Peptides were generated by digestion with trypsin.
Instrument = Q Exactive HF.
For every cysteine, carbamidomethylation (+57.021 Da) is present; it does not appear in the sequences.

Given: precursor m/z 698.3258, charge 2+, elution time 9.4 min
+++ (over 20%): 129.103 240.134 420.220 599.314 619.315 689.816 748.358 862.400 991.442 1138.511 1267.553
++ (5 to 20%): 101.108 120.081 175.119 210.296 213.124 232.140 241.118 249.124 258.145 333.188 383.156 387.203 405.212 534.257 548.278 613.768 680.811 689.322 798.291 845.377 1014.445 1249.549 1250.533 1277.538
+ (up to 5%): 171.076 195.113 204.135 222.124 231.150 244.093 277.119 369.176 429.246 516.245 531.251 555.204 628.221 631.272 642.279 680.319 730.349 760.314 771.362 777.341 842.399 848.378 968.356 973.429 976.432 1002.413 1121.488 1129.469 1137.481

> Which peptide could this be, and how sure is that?
KEFENEAQSTGR
Assignment confidence: confident, 99%
Other possibilities: -

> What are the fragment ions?
* 175.119 = y1
* 232.140 = y2
* 333.188 = y3
* 420.220 = y4
* 548.278 = y5
* 619.315 = y6
* 748.358 = y7
* 862.400 = y8
* 991.442 = y9
* 1138.511 = y10
* 1267.553 = y11
* 258.145 = b2
* 405.212 = b3
* 534.257 = b4
* 777.341 = b6
* 848.378 = b7
* 976.432 = b8
* 531.251 = y5-NH3
* 730.349 = y7-H2O
* 845.377 = y8-NH3
* 973.429 = y9-H2O
* 1121.488 = y10-NH3
* 1249.549 = y11-H2O
* 1250.533 = y11-NH3
* 240.134 = b2-H2O
* 241.118 = b2-NH3
* 387.203 = b3-H2O
* 516.245 = b4-H2O
* 631.272 = b5-NH3
* 760.314 = b6-NH3
* 101.108 = a1
* 689.322 = parent-H2O++
* 689.816 = parent-NH3++
* 244.093 = EN internal
* 249.124 = EF-CO internal
* 277.119 = EF internal
* 120.081 = F immonium

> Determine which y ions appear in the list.
y1, y2, y3, y4, y5, y6, y7, y8, y9, y10 and y11.

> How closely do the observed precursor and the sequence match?
Taking 698.3286 as the calculated m/z, the error equals -4.0 ppm.